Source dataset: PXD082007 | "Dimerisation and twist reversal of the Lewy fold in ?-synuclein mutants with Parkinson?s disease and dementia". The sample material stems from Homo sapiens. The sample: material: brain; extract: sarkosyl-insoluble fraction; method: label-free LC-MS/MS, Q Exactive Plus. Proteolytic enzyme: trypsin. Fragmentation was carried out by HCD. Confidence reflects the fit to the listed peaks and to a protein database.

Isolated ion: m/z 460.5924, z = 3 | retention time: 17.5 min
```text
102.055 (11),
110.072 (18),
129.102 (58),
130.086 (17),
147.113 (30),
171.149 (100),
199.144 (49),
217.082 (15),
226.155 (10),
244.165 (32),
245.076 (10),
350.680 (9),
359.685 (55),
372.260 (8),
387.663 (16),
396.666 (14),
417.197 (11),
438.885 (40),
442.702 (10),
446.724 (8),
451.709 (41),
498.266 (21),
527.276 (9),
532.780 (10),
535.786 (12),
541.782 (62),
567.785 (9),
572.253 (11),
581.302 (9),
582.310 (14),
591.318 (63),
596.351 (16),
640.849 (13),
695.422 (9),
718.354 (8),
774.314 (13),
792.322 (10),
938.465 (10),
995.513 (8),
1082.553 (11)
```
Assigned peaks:
a2+ 171.149
y11++ 591.318
y10++ 541.782
y1-H2O+ 129.102
b2+ 199.144
y2+ 244.165
y1+ 147.113
y9++ 498.266
imm. H 110.072
y1-NH3+ 130.086
y5+ 596.351
y11-H2O++ 582.310
y12++ 640.849
y10+ 1082.553
imm. E 102.055
y2-H2O+ 226.155
y10-H2O++ 532.780
y6+ 695.422
y3+ 372.260
Best match: VVVSGNEVSHKPK (prob. 0.99)
PTMs: none
Molecular formula: C60H102N18O19
Explained intensity: 63%
Backbone bonds with an ion: 9 of 12
From protein: NAD(P)H oxidoreductase RTN4IP1, mitochondrial (RTN4IP1, Q8WWV3)
Location: 159-171
Specificity: one end was not made by the enzyme
Order not shown by the fragments: G5-E7, S9-H10